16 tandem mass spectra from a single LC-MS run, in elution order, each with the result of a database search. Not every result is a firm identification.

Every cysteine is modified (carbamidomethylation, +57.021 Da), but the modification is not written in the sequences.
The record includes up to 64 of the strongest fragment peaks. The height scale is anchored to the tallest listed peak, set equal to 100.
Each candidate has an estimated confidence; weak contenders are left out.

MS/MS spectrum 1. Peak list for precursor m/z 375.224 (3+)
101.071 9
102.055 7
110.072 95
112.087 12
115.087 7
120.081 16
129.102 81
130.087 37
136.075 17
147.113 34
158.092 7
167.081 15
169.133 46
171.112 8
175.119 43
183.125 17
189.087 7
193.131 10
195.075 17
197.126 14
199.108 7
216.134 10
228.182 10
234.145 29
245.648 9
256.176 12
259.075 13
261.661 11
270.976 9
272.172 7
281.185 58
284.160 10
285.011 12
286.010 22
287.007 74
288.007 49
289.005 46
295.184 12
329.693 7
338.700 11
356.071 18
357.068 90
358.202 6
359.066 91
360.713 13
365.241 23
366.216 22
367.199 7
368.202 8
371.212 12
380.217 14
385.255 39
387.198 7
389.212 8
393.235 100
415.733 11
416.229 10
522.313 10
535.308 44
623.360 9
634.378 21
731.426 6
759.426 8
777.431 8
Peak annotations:
147.113 y1 +K
234.145 y2 +S
535.308 y5 +STL
634.378 y6 +V
731.426 y7 +P
366.216 y7 2+
256.176 b2 +RV
393.235 b3 +H
245.648 b4 2+ +P
295.184 b5 2+ +V
338.700 b6 2+ +S
777.431 b7 +T
129.102 y1-H2O
130.087 y1-NH3
216.134 y2-H2O
120.081 b2-NH3 2+
329.693 b6-H2O 2+
759.426 b7-H2O
380.217 b7-H2O 2+
228.182 a2
365.241 a3
284.160 internal PVS
110.072 Imm-H
112.087 Imm-R-NH3
Assignment: RVHPVSTLSK
Estimated confidence: confident, 99%
Lower-ranked matches: none found
Modified residues: none | Monoisotopic mass: 1122.6509 Da | Share of listed intensity explained: 42% | Bonds covered: 8 of 9

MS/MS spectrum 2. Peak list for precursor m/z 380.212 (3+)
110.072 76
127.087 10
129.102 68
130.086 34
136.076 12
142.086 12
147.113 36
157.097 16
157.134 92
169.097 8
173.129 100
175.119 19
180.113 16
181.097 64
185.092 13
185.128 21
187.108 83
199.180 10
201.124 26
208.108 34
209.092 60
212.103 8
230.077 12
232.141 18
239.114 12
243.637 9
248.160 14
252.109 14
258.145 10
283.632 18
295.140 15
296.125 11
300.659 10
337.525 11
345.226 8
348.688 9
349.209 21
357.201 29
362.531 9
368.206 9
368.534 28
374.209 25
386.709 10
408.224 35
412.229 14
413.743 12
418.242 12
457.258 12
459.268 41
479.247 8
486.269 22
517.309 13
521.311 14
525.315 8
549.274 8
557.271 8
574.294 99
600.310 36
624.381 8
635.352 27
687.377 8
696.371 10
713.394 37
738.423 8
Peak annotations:
147.113 y1 +K
248.160 y2 +T
349.209 y3 +T
486.269 y4 +H
243.637 y4 2+
600.310 y5 +N
300.659 y5 2+
713.394 y6 +L
357.201 y6 2+
413.743 y7 2+ +L
457.258 y8 2+ +S
337.525 y9 3+ +P
129.102 y1-H2O
130.086 y1-NH3
696.371 y6-NH3
348.688 y6-NH3 2+
208.108 b2-H2O
209.092 b2-NH3
295.140 b3-H2O
296.125 b3-NH3
408.224 b4-H2O
521.311 b5-H2O
635.352 b6-H2O
386.709 b7-H2O 2+
374.209 precursor-H2O 3+
110.072 Imm-H
Assignment: QPSLLNHTTK
Estimated confidence: confident, 99%
Lower-ranked matches: none found
Modified residues: none | Monoisotopic mass: 1137.6142 Da | Share of listed intensity explained: 44% | Bonds covered: 9 of 9

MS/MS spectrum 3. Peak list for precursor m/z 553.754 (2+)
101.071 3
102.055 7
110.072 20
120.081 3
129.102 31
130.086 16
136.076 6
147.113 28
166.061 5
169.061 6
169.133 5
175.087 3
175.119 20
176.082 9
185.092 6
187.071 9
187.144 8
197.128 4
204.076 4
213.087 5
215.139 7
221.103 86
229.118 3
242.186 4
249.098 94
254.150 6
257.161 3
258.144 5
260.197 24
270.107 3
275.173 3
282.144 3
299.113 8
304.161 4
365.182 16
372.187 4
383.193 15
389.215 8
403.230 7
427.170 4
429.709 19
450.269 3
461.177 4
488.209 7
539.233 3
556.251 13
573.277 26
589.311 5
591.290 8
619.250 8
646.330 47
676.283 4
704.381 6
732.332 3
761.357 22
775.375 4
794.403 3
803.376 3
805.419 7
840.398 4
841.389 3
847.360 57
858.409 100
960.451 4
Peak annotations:
175.119 y1 +R
304.161 y2 +E
403.230 y3 +V
589.311 y4 +W
646.330 y5 +G
761.357 y6 +D
858.409 y7 +P
429.709 y7 2+
249.098 b2 +[-17.0265]-QH
461.177 b4 +PD
840.398 y7-H2O
841.389 y7-NH3
221.103 a2
185.092 internal PD-CO
213.087 internal PD
229.118 internal VE
270.107 internal PDG
101.071 Imm-Q
102.055 Imm-E
110.072 Imm-H
Assignment: [-17.0265]-QHPDGWVER
Estimated confidence: confident, 99%
Lower-ranked matches: none found
Modified residues: cyclisation to pyroglutamate on the N-terminus | Monoisotopic mass: 1105.4941 Da | Share of listed intensity explained: 53% | Bonds covered: 7 of 8

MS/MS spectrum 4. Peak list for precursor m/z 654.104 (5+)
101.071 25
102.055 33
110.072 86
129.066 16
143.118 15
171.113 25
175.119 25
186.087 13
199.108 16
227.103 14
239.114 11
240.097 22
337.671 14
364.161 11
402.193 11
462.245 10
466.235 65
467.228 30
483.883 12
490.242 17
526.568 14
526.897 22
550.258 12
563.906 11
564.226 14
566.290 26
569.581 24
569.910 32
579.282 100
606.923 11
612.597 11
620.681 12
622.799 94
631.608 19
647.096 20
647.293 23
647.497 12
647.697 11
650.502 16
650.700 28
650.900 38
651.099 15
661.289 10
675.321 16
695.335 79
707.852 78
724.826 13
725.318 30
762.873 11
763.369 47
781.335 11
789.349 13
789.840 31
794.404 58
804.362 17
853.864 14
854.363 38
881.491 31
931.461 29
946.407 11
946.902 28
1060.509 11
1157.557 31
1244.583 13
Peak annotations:
175.119 y1 +R
467.228 y3 +YE
566.290 y4 +V
695.335 y5 +E
794.404 y6 +V
931.461 y7 +H
466.235 y7 2+
1060.509 y8 +E
1157.557 y9 +P
579.282 y9 2+
1244.583 y10 +S
622.799 y10 2+
707.852 y12 2+ +GL
763.369 y13-H2O 2+
239.114 b2-H2O
240.097 b2-NH3
490.242 b4-NH3
675.321 b6-NH3
337.671 b6-H2O 2+
804.362 b7-NH3
402.193 b7-H2O 2+
724.826 b13-NH3 2+
789.349 b14-NH3 2+
853.864 b15-NH3 2+
946.407 b17-H2O 2+
946.902 b17-NH3 2+
101.071 a1
650.502 precursor-H2O 5+
650.700 precursor-NH3 5+
143.118 internal GL-CO
171.113 internal GL
186.087 internal GQ
199.108 internal PE-CO
227.103 internal PE
364.161 internal PEH
102.055 Imm-E
110.072 Imm-H
650.900 precursor-NH3 5+ isotope
651.099 precursor-NH3 5+ 2nd isotope
Assignment: QQLHGQEQGHHGQEEQ[+0.9840]GLSPEHVEVYER
Estimated confidence: doubtful, 25%
Lower-ranked matches: QQLHGQ[+0.9840]EQGHHGQEEQGLSPEHVEVYER (doubtful, 20%); QQLHGQEQGHHGQ[+0.9840]EEQGLSPEHVEVYER (doubtful, 15%); QQLHGQEQ[+0.9840]GHHGQEEQGLSPEHVEVYER (doubtful, 15%)
The fragments leave the site open.

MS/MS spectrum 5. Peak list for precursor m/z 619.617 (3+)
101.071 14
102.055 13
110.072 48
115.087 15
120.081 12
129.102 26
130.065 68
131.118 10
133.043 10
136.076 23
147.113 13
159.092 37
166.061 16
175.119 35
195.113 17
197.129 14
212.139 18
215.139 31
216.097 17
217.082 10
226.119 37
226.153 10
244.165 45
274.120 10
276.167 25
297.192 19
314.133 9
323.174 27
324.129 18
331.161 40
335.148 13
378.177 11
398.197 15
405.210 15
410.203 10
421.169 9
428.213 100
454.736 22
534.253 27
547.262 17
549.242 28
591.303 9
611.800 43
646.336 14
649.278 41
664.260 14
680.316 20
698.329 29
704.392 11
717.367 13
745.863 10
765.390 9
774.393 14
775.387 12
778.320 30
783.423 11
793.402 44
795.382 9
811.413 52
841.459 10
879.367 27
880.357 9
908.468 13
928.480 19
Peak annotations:
175.119 y1 +R
276.167 y2 +T
405.210 y3 +E
534.253 y4 +E
649.278 y5 +D
778.320 y6 +E
879.367 y7 +T
428.213 b4
410.203 b4-H2O
547.262 b5-H2O
646.336 b6-H2O
717.367 b7-H2O
774.393 b8-H2O
102.055 a1
215.139 a2
101.071 Imm-Q
110.072 Imm-H
159.092 Imm-W
Assignment: EIGQHVAGWTEDEETR
Estimated confidence: confident, 99%
Lower-ranked matches: none found
Modified residues: none | Monoisotopic mass: 1855.8337 Da | Share of listed intensity explained: 36% | Bonds covered: 8 of 15

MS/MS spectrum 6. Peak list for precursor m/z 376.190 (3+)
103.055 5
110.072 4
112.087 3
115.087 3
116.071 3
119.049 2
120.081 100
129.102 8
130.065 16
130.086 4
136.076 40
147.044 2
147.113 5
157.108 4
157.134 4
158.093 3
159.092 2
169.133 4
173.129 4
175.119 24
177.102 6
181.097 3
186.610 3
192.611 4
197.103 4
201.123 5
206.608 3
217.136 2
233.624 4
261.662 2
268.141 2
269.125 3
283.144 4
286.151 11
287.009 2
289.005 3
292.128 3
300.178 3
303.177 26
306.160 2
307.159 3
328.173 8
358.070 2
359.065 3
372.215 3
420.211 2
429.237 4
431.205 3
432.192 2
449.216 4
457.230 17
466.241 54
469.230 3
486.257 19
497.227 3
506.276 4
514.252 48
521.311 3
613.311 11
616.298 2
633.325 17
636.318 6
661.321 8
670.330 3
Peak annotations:
175.119 y1 +R
303.177 y2 +Q
466.241 y3 +Y
233.624 y3 2+
613.311 y4 +F
307.159 y4 2+
670.330 y5 +G
457.230 b4
514.252 b5 +G
661.321 b6 +F
157.108 y1-H2O
158.093 y1-NH3
286.151 y2-NH3
449.216 y3-NH3
197.103 b2-NH3
497.227 b5-NH3
372.215 a3
429.237 a4
486.257 a5
633.325 a6
292.128 internal YQ
112.087 Imm-R-NH3
120.081 Imm-F
136.076 Imm-Y
159.092 Imm-W
Assignment: RGWGGFYQR
Estimated confidence: confident, 99%
Lower-ranked matches: none found
Modified residues: none | Monoisotopic mass: 1125.5468 Da | Share of listed intensity explained: 73% | Bonds covered: 5 of 8

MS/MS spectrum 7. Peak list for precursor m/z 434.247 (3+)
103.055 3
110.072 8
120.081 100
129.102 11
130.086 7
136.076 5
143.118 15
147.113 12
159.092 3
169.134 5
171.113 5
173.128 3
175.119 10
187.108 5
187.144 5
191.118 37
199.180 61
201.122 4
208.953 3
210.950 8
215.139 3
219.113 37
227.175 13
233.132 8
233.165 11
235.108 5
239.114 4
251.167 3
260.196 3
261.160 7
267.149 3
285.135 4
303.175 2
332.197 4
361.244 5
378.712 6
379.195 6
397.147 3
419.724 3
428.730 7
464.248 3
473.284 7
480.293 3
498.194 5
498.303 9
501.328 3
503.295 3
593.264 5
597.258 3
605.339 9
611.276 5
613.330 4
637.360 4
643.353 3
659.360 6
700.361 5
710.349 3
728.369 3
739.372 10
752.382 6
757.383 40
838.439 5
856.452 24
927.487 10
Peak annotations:
147.113 y1 +K
260.196 y2 +L
361.244 y3 +T
498.303 y4 +H
613.330 y5 +D
700.361 y6 +S
757.383 y7 +G
379.195 y7 2+
856.452 y8 +V
428.730 y8 2+
927.487 y9 +A
464.248 y9 2+
227.175 b2 +II
129.102 y1-H2O
130.086 y1-NH3
480.293 y4-H2O
739.372 y7-H2O
838.439 y8-H2O
419.724 y8-H2O 2+
199.180 a2
143.118 internal AV-CO
171.113 internal AV
187.144 internal TL-CO
191.118 internal FA-CO
215.139 internal TL
219.113 internal FA
233.165 internal IF-CO
239.114 internal HT
261.160 internal IF
332.197 internal IFA
397.147 internal GSDH
110.072 Imm-H
120.081 Imm-F
Assignment: IIFAVGSDHTLK
Estimated confidence: confident, 99%
Lower-ranked matches: none found
Modified residues: none | Monoisotopic mass: 1299.7187 Da | Share of listed intensity explained: 77% | Bonds covered: 10 of 11

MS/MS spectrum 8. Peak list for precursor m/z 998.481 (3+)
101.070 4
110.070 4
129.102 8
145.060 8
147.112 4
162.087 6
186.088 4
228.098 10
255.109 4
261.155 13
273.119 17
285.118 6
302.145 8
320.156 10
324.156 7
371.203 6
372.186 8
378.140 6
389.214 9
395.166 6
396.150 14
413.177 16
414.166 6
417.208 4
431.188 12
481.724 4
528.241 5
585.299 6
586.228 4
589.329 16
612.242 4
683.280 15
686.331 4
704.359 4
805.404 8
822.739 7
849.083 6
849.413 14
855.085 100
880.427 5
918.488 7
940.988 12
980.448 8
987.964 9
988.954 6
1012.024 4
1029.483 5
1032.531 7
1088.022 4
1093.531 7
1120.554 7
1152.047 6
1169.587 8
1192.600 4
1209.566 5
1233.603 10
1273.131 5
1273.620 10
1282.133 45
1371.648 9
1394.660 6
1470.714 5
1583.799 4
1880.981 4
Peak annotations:
147.112 y1 +K
261.155 y2 +N
389.214 y3 +Q
589.329 y5 +TV
704.359 y6 +D
805.404 y7 +T
918.488 y8 +L
1032.531 y9 +N
1169.587 y10 +H
585.299 y10 2+
1371.648 y12 +SN[+0.9840]
686.331 y12 2+
1470.714 y13 +V
1583.799 y14 +I
1880.981 y17 +PTV
940.988 y17 2+
1012.024 y19 2+ +AA
1120.554 y21 2+ +GC
1233.603 y23 2+ +PE
1282.133 y24 2+ +P
431.188 b5
528.241 b6 +P
129.102 y1-H2O
371.203 y3-H2O
372.186 y3-NH3
1273.131 y24-H2O 2+
1273.620 y24-NH3 2+
228.098 b3-H2O
285.118 b4-H2O
413.177 b5-H2O
414.166 b5-NH3
145.060 internal SG
186.088 internal GQ
255.109 internal SGQ-H2O
273.119 internal SGQ
324.156 internal PPE
586.228 internal PEGCAA
612.242 internal PPEGCA
101.070 Imm-Q
110.070 Imm-H
Assignment: GTSGQPPEGCAAPTVIVSN[+0.9840]HNLTDTVQNK
Estimated confidence: confident, 99%
Lower-ranked matches: none found
Modified residues: deamidation on N19 | Monoisotopic mass: 2992.4196 Da | Share of listed intensity explained: 56% | Bonds covered: 17 of 28

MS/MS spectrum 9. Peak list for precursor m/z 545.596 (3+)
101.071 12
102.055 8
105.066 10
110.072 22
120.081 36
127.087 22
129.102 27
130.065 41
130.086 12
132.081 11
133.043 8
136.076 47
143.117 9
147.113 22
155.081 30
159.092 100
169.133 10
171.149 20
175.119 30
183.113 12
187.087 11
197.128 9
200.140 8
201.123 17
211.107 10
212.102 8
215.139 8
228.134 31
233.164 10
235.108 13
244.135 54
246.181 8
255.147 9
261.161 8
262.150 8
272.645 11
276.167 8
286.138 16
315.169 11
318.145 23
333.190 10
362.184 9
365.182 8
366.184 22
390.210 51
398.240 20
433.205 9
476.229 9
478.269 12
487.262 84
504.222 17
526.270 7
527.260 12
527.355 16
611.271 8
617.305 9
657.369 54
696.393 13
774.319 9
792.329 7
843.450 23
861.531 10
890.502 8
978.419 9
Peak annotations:
175.119 y1 +R
262.150 y2 +S
333.190 y3 +A
390.210 y4 +G
487.262 y5 +P
244.135 y5 2+
272.645 y6 2+ +G
657.369 y7 +L
843.450 y8 +W
228.134 b3 +GGL
315.169 b4 +S
792.329 b8
978.419 b9 +W
526.270 y6-H2O
527.260 y6-NH3
774.319 b8-H2O
200.140 a3
127.087 internal PG-CO
155.081 internal PG
183.113 internal LS-H2O
201.123 internal LS
212.102 internal GPG
318.145 internal PGY
504.222 internal PGYW
617.305 internal PGYWL
133.043 Imm-C(cam)
136.076 Imm-Y
159.092 Imm-W
Assignment: GGLSCPGYWLGPGASR
Estimated confidence: confident, 99%
Lower-ranked matches: none found
Modified residues: only the fixed ones | Monoisotopic mass: 1633.7671 Da | Share of listed intensity explained: 59% | Bonds covered: 10 of 15

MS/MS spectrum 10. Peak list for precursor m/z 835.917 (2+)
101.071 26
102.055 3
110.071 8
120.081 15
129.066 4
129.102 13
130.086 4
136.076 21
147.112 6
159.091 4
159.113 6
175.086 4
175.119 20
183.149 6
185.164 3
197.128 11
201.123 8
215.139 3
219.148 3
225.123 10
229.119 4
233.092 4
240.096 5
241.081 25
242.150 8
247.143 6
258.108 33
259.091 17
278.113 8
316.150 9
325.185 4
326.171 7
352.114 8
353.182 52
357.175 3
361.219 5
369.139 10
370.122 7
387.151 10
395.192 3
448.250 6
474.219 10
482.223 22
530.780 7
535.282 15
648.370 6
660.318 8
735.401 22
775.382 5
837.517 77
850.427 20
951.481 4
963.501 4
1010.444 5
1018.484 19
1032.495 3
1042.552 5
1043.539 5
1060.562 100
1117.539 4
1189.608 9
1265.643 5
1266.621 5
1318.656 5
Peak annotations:
175.119 y1 +R
361.219 y3 +SV
448.250 y4 +S
535.282 y5 +S
648.370 y6 +L
735.401 y7 +S
850.427 y8 +D
963.501 y9 +L
1060.562 y10 +P
530.780 y10 2+
1189.608 y11 +E
1318.656 y12 +E
225.123 b2 +[-17.0265]-QI
353.182 b3 +Q
482.223 b4 +E
1042.552 y10-H2O
1043.539 y10-NH3
197.128 a2
325.185 a3
201.123 internal SL
229.119 internal LD
240.096 internal QE-H2O
241.081 internal EE-H2O
242.150 internal IQ
258.108 internal QE
259.091 internal EE
316.150 internal LDS
326.171 internal PLD
369.139 internal QEE-H2O
387.151 internal QEE
101.071 Imm-Q
102.055 Imm-E
Assignment: [-17.0265]-QIQEEPLDSLSSSVR
Estimated confidence: confident, 99%
Lower-ranked matches: none found
Modified residues: cyclisation to pyroglutamate on the N-terminus | Monoisotopic mass: 1669.8159 Da | Share of listed intensity explained: 63% | Bonds covered: 12 of 14

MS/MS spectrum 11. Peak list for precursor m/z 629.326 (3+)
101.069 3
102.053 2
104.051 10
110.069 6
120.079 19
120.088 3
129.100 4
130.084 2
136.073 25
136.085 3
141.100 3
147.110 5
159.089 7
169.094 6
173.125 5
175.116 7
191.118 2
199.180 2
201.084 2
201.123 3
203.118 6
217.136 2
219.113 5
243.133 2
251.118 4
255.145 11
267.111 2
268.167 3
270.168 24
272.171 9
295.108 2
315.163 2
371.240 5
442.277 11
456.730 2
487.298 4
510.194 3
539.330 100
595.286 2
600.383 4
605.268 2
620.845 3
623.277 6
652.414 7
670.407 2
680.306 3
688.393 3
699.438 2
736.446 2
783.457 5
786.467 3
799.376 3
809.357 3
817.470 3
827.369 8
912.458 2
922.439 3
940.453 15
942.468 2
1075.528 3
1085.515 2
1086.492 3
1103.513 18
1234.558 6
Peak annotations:
272.171 y2 +PR
371.240 y3 +V
442.277 y4 +A
539.330 y5 +P
270.168 y5 2+
652.414 y6 +I
783.457 y7 +M
510.194 b4
623.277 b5 +L
680.306 b6 +G
827.369 b7 +F
940.453 b8 +L
1103.513 b9 +Y
1234.558 b10 +M
255.145 y2-NH3
605.268 b5-H2O
809.357 b7-H2O
922.439 b8-H2O
1085.515 b9-H2O
1086.492 b9-NH3
102.053 a1
595.286 a5
799.376 a7
912.458 a8
1075.528 a9
267.111 internal EH
268.167 internal PAV
104.051 Imm-M
110.069 Imm-H
120.079 Imm-F
Assignment: ENEHLGFLYMIPAVPR
Estimated confidence: confident, 99%
Lower-ranked matches: none found
Modified residues: none | Monoisotopic mass: 1884.9556 Da | Share of listed intensity explained: 69% | Bonds covered: 11 of 15

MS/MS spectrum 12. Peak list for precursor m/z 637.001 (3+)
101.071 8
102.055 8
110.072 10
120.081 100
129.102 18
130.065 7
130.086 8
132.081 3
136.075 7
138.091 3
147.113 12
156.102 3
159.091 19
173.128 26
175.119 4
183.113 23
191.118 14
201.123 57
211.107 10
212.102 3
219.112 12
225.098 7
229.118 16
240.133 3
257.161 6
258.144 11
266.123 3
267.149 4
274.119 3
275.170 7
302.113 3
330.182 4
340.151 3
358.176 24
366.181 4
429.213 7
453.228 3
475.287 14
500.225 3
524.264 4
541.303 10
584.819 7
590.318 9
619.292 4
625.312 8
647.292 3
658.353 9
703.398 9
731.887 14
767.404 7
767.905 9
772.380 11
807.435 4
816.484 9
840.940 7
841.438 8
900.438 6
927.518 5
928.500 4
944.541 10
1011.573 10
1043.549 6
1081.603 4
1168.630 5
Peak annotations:
147.113 y1 +K
275.170 y2 +Q
138.091 y2 2+
475.287 y4 +SL
590.318 y5 +D
703.398 y6 +L
816.484 y7 +L
944.541 y8 +Q
1081.603 y9 +H
541.303 y9 2+
1168.630 y10 +S
584.819 y10 2+
658.353 y11 2+ +F
731.887 y12 2+ +F
767.404 y13 2+ +A
840.940 y14 2+ +F
229.118 b2 +EV
129.102 y1-H2O
130.086 y1-NH3
257.161 y2-H2O
258.144 y2-NH3
927.518 y8-NH3
211.107 b2-H2O
358.176 b3-H2O
429.213 b4-H2O
102.055 a1
201.123 a2
191.118 internal FA-CO
219.112 internal FA
225.098 internal SH
266.123 internal HQ
366.181 internal FAF
500.225 internal FSHQ
101.071 Imm-Q
110.072 Imm-H
120.081 Imm-F
767.905 y13 2+ isotope
841.438 y14 2+ isotope
Assignment: EVFAFFSHQLLDSLQK
Estimated confidence: confident, 99%
Lower-ranked matches: none found
Modified residues: none | Monoisotopic mass: 1907.9781 Da | Share of listed intensity explained: 73% | Bonds covered: 13 of 15

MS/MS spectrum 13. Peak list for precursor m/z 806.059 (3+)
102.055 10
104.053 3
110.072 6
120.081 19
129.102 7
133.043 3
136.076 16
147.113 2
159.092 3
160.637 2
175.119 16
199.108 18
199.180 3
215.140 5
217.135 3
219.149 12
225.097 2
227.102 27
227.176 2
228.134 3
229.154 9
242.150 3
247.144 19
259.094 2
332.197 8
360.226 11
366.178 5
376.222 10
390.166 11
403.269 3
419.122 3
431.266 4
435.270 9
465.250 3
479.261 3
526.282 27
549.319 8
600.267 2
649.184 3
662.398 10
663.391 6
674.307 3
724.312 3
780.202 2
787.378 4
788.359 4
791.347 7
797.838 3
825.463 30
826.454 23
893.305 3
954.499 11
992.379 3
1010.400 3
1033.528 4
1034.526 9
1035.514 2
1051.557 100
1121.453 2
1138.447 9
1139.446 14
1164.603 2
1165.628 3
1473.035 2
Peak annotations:
175.119 y1 +R
435.270 y3 +FI
549.319 y4 +N
662.398 y5 +L
825.463 y6 +Y
954.499 y7 +E
1051.557 y8 +P
526.282 y8 2+
247.144 b2 +VF
360.226 b3 +I
1010.400 b8
1139.446 b9 +E
1034.526 y8-NH3
992.379 b8-H2O
219.149 a2
199.108 internal PE-CO
199.180 internal LI-CO
227.102 internal PE
227.176 internal LI
228.134 internal LN
259.094 internal EE
390.166 internal PEY
419.122 internal CEE
102.055 Imm-E
104.053 Imm-M
120.081 Imm-F
133.043 Imm-C(cam)
136.076 Imm-Y
Assignment: VFIMDN[+0.9840]CEELIPEYLNFIR
Estimated confidence: confident, 98%
Lower-ranked matches: none found
Modified residues: deamidation on N6 | Monoisotopic mass: 2415.1491 Da | Share of listed intensity explained: 71% | Bonds covered: 11 of 18

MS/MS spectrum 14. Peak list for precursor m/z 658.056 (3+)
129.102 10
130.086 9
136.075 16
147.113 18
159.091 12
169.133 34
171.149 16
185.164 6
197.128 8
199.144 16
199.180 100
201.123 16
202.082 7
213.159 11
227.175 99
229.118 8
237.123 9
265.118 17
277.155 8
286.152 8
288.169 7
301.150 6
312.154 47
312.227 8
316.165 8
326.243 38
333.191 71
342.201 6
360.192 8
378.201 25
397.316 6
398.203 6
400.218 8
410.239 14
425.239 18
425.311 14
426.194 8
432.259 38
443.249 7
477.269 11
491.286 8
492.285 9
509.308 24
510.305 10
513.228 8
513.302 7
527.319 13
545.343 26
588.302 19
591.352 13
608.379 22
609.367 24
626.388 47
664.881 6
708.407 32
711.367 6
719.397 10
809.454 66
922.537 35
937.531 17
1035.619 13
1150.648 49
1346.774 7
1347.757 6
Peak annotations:
147.113 y1 +K
333.191 y2 +W
432.259 y3 +V
545.343 y4 +I
708.407 y5 +Y
809.454 y6 +T
922.537 y7 +L
1035.619 y8 +I
1150.648 y9 +D
1346.774 y11 +PV
227.175 b2 +IL
326.243 b3 +V
425.311 b4 +V
626.388 b6 +SN
937.531 b9 +PVD
129.102 y1-H2O
130.086 y1-NH3
316.165 y2-NH3
509.308 y8-H2O 2+
664.881 y11-H2O 2+
608.379 b6-H2O
199.180 a2
397.316 a4
169.133 internal PV-CO
171.149 internal VV-CO
185.164 internal LV-CO
197.128 internal PV
199.144 internal VV
201.123 internal DI-CO
202.082 internal SN
213.159 internal LV
229.118 internal DI
237.123 internal TY-CO
265.118 internal TY
277.155 internal YI
286.152 internal VW
301.150 internal VSN
312.154 internal PVD
312.227 internal LVV
342.201 internal DIL
360.192 internal LTY-H2O
378.201 internal LTY
398.203 internal VSNP
400.218 internal VVSN
425.239 internal PVDI
426.194 internal NPVD
443.249 internal DILT
477.269 internal TYIV
491.286 internal ILTY
136.075 Imm-Y
159.091 Imm-W
Assignment: ILVVSNPVDILTYIVWK
Estimated confidence: confident, 99%
Lower-ranked matches: none found
Modified residues: none | Monoisotopic mass: 1971.1445 Da | Share of listed intensity explained: 88% | Bonds covered: 13 of 16

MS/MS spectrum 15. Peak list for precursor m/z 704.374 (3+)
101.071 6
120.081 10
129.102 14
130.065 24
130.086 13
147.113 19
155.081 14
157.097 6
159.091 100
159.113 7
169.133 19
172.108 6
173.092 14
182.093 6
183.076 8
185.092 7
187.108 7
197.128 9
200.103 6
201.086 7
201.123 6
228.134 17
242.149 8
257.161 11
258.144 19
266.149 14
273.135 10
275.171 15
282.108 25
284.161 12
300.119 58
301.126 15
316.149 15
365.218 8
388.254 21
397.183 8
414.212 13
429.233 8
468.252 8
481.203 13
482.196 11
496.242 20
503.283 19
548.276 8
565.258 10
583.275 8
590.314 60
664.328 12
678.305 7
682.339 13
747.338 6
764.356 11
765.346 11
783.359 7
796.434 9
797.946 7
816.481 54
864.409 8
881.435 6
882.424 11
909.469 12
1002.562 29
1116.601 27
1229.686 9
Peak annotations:
147.113 y1 +K
275.171 y2 +Q
388.254 y3 +L
503.283 y4 +D
590.314 y5 +S
816.481 y7 +LL
1002.562 y8 +W
1116.601 y9 +N
1229.686 y10 +L
200.103 b2 +QA
881.435 b9
129.102 y1-H2O
130.086 y1-NH3
257.161 y2-H2O
258.144 y2-NH3
797.946 y14-NH3 2+
182.093 b2-H2O
183.076 b2-NH3
481.203 b5-H2O
678.305 b7-NH3
764.356 b8-H2O
765.346 b8-NH3
864.409 b9-NH3
101.071 a1
172.108 a2
157.097 internal PS-CO
159.113 internal VS-CO
169.133 internal PV-CO
185.092 internal PS
187.108 internal VS
197.128 internal PV
201.123 internal LS
228.134 internal LN
242.149 internal LQ
266.149 internal PVS-H2O
282.108 internal PSD-H2O
284.161 internal PVS
300.119 internal PSD
316.149 internal LSD
414.212 internal LNW
429.233 internal LLSD
496.242 internal PSDPV
583.275 internal PSDPVS
159.091 Imm-W
Assignment: QAPSDPVSVLNWLLSDLQK as its M+1 isotope
Estimated confidence: leaning, 80%
Lower-ranked matches: Q[+0.9840]APSDPVSVLNWLLSDLQK (doubtful, 5%)
Deamidation and a 13C precursor both add about 1 Da.

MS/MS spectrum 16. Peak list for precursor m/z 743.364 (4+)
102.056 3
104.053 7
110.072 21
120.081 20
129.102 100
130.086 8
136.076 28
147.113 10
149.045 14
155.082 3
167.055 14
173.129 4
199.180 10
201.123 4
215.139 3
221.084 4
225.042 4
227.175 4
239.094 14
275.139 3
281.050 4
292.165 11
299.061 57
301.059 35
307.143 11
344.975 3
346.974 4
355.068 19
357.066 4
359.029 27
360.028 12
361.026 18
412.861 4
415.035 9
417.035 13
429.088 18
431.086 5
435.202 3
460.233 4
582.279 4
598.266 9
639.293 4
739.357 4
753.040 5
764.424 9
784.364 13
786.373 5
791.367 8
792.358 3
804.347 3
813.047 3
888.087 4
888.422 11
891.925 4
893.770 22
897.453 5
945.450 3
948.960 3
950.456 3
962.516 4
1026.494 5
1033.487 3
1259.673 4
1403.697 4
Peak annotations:
147.113 y1 +K
307.143 y2 +C
435.202 y3 +Q
598.266 y4 +Y
784.364 y6 +SV
897.453 y7 +I
1026.494 y8 +E
582.279 y9 2+ +H
639.293 y10 2+ +N
893.770 y23 3+
292.165 b2 +YK
129.102 y1-H2O
130.086 y1-NH3
275.139 b2-NH3
102.056 Imm-E
110.072 Imm-H
120.081 Imm-F
136.076 Imm-Y
Assignment: YKGSVEFRN[+0.9840]GQLVVDNHEISVYQCK
Estimated confidence: tentative, 60%
Lower-ranked matches: YKGSVEFRNGQ[+0.9840]LVVDNHEISVYQCK (doubtful, 15%); YKGSVEFRNGQLVVDN[+0.9840]HEISVYQCK (doubtful, 10%)
The fragments leave the site open.

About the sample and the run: Organism of origin: Homo sapiens. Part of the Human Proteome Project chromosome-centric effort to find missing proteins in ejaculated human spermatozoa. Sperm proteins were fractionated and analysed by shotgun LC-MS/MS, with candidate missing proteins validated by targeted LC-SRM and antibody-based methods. Conditions of this sample: material: ejaculated spermatozoa. Cleaved with trypsin. Fragmented by HCD.